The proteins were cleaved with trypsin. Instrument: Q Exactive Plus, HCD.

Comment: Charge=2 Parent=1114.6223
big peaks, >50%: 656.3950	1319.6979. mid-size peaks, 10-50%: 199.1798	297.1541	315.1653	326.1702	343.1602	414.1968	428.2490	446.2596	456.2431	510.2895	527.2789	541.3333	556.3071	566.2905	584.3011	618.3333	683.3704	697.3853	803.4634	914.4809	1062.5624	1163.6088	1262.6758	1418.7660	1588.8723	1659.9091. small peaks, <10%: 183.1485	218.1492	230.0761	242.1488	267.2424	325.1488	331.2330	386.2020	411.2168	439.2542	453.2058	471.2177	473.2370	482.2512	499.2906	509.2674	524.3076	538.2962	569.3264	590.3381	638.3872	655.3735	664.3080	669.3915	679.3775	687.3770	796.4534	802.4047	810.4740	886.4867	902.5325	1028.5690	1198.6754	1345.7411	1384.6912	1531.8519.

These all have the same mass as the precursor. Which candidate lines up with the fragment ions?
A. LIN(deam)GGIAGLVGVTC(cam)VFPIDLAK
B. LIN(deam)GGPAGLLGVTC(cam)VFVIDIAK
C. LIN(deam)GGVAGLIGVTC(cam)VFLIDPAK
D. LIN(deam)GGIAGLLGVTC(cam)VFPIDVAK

Final answer: A, LIN(deam)GGIAGLVGVTC(cam)VFPIDLAK. The b and y ion matches total 18 for A, 4 for B, 11 for C and 9 for D.

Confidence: high, 90%
Identified fragments:
199.1798	a2
218.1492	y2
230.0761	internal N(deam)GG
242.1488	internal GIA
326.1702	internal PID
331.2330	y3
343.1602	internal IN(deam)GG
428.2490	y4-H2O
439.2542	internal PIDL
446.2596	y4
456.2431	b5
473.2370	internal FPID
510.2895	internal PIDLA
541.3333	y5-H2O
569.3264	b6
638.3872	y6-H2O
656.3950	y6
669.3915	a8
679.3775	b8-H2O
697.3853	b8
803.4634	y7
810.4740	b9
902.5325	y8
1062.5624	y9
1163.6088	y10
1262.6758	y11
1319.6979	y12
1418.7660	y13
1531.8519	y14
1588.8723	y15
1659.9091	y16